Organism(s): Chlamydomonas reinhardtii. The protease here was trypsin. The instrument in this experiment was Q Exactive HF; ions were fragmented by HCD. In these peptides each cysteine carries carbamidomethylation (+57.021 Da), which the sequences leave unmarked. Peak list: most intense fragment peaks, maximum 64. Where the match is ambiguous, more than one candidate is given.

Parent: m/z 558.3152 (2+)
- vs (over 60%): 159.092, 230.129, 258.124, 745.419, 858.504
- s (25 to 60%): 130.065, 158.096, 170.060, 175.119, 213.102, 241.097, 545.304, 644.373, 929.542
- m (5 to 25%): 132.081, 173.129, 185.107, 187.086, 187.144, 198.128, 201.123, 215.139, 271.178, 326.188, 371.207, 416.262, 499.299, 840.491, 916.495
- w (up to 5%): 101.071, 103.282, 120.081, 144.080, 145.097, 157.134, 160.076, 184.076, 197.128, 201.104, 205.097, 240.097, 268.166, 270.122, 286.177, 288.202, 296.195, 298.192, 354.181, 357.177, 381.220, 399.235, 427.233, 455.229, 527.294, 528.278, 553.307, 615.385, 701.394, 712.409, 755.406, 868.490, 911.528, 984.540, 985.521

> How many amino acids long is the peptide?
Number of residues: 9.

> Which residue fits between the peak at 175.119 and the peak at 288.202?
Taking the difference yields 113.083, in agreement with leucine or isoleucine (L/I), residue mass 113.084.

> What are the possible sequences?
WALTVEQLR [99%]

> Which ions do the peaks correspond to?
159.092 = W immonium, 858.504 = y7, 745.419 = y6, 258.124 = b2, 230.129 = a2, 929.542 = y8, 644.373 = y5, 545.304 = y4, 175.119 = y1, 416.262 = y3, 173.129 = TV-CO internal, 201.123 = TV internal, 187.144 = LT-CO internal, 371.207 = b3, 215.139 = LT internal, 271.178 = y2-NH3, 840.491 = y7-H2O, 399.235 = y3-NH3, 528.278 = y4-NH3, 911.528 = y8-H2O, 197.128 = LT-H2O internal, 288.202 = y2, 268.166 = ALT-H2O internal, 527.294 = y4-H2O, 101.071 = Q immonium, 286.177 = ALT internal, 553.307 = b5-H2O, 357.177 = VEQ internal

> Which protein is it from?
Dynein alpha chain, flagellar outer arm (ODA11, Q39610), residues 3255 to 3263; the same sequence is also encoded elsewhere (other genes: 1).

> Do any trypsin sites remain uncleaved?
Missed sites: 0.